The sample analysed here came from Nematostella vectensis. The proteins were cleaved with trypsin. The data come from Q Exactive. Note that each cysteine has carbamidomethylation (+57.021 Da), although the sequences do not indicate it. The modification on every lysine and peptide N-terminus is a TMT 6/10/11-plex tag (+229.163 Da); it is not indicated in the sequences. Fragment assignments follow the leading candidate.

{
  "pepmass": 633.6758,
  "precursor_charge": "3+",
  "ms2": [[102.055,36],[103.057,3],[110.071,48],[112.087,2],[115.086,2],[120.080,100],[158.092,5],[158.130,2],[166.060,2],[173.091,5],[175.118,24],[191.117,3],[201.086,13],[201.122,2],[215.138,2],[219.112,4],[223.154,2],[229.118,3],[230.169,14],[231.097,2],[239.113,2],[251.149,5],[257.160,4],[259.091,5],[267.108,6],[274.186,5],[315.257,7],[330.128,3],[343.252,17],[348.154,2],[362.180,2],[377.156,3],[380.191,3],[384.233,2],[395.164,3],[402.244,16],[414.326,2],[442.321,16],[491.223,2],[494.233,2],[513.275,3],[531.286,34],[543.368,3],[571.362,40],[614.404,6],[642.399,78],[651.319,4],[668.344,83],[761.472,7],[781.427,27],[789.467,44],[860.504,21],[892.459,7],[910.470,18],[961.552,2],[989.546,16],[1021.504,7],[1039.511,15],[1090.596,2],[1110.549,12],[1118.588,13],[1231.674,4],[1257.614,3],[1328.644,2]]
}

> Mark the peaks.
y1 +R 175.118
y2 +V 274.186
y3 +Q 402.244
y4 +E 531.286
y5 +H 668.344
y6 +L 781.427
y7 +E 910.470
y8 +E 1039.511
y9 +A 1110.549
y10 +F 1257.614
y11 +A 1328.644
b1 +I 343.252
b2 +V 442.321
b3 +E 571.362
b4 +A 642.399
b5 +F 789.467
b6 +A 860.504
b7 +E 989.546
b8 +E 1118.588
b9 +L 1231.674
y1-NH3 158.092
y2-NH3 257.160
y3-H2O 384.233
y4-H2O 513.275
y5-NH3 651.319
y7-H2O 892.459
y8-H2O 1021.504
a1 315.257
a2 414.326
a3 543.368
a4 614.404
a5 761.472
a7 961.552
a8 1090.596
int EA-CO 173.091
int AF-CO 191.117
int EA 201.086
int VE-CO 201.122
int AF 219.112
int LH-CO 223.154
int VE 229.118
int EE-CO 231.097
int HE-CO 239.113
int LH 251.149
int EE 259.091
int HE 267.108
int AEE 330.128
int EAF 348.154
int ELH-H2O 362.180
int HEQ-H2O 377.156
int ELH 380.191
int HEQ 395.164
int HEQV 494.233
E immonium 102.055
H immonium 110.071
R-NH3 immonium 112.087
F immonium 120.080
whole tag 230.169
E immonium iso1 103.057

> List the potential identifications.
IVEAFAEELHEQVR (99%)